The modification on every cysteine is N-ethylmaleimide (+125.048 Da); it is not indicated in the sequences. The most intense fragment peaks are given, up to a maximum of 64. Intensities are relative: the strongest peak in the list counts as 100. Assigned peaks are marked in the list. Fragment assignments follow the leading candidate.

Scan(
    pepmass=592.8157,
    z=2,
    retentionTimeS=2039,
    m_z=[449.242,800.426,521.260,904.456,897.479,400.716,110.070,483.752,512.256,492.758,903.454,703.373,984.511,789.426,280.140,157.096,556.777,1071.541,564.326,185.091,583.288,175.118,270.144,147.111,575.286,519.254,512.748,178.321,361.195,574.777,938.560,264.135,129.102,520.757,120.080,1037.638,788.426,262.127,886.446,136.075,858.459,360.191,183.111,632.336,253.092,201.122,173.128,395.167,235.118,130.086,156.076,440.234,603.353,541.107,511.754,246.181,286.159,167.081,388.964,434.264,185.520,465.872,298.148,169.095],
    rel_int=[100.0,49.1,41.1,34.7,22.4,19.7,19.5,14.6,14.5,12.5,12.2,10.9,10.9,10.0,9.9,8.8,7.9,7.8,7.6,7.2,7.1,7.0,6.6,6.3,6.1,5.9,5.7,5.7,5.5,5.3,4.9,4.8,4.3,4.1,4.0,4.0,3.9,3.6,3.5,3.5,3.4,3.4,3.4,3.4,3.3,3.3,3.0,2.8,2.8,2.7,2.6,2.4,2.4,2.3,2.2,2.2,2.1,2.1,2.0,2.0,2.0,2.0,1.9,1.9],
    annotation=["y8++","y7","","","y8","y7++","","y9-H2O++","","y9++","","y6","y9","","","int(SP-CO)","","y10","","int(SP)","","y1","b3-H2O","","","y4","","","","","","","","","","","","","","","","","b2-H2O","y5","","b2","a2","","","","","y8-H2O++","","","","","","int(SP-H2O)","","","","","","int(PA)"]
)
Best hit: LSSPPAIEQSR
Probability: 0.99
Mods: none | Theoretical neutral mass: 1183.6197 Da | Mass error: -2.4 ppm | Matched intensity: 52% | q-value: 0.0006

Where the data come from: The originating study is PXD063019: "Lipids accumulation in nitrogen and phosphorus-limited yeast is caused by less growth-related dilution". Species in the dataset: Yarrowia lipolytica and Rhodotorula toruloides. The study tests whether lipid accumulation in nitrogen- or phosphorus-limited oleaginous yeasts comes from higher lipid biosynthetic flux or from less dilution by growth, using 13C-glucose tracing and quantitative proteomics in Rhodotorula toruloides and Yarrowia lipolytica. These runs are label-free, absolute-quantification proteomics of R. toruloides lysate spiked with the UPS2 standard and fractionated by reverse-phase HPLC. The sample: strain: IFO0880; material: cells; method: label-free data-dependent acquisition, Orbitrap Fusion Lumos. The proteins had been digested by trypsin. The fragmentation method was HCD.